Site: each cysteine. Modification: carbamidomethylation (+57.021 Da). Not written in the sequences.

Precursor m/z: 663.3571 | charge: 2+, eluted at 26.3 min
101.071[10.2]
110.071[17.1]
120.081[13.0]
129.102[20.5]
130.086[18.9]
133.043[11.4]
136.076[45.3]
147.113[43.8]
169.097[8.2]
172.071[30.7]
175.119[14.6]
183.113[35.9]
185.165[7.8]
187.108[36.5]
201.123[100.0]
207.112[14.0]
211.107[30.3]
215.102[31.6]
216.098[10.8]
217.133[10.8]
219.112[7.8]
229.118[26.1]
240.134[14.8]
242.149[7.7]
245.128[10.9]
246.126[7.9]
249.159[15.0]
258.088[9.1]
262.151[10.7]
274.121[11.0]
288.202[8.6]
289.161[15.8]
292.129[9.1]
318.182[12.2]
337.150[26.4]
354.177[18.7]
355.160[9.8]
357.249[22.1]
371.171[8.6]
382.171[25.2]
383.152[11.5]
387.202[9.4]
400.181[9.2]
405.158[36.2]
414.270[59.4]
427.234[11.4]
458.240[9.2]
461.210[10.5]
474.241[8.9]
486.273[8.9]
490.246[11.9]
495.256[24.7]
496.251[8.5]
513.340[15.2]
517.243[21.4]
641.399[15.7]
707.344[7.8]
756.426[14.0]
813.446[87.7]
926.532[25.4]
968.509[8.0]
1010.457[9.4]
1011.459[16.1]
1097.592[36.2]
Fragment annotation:
* 147.113 = y1 +K
* 357.249 = y3 +PI
* 414.270 = y4 +G
* 513.340 = y5 +V
* 641.399 = y6 +Q
* 756.426 = y7 +D
* 813.446 = y8 +G
* 926.532 = y9 +L
* 1097.592 = y11 +GN
* 229.118 = b2 +EV
* 400.181 = b4 +GN
* 129.102 = y1-H2O
* 130.086 = y1-NH3
* 211.107 = b2-H2O
* 382.171 = b4-H2O
* 383.152 = b4-NH3
* 495.256 = b5-H2O
* 201.123 = a2
* 172.071 = internal GN
* 101.071 = imm Q
Top hit: EVGNLGDQVGPIK
Est. probability: 0.99
Modified residues: none
Calculated monoisotopic mass: 1324.6987 Da
Bonds covered: 9 of 12
Observed mass: 1324.700 Da

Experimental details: Species sampled: Arabidopsis thaliana. Digestion of the proteins employed trypsin. Instrument and fragmentation method: LTQ, HCD.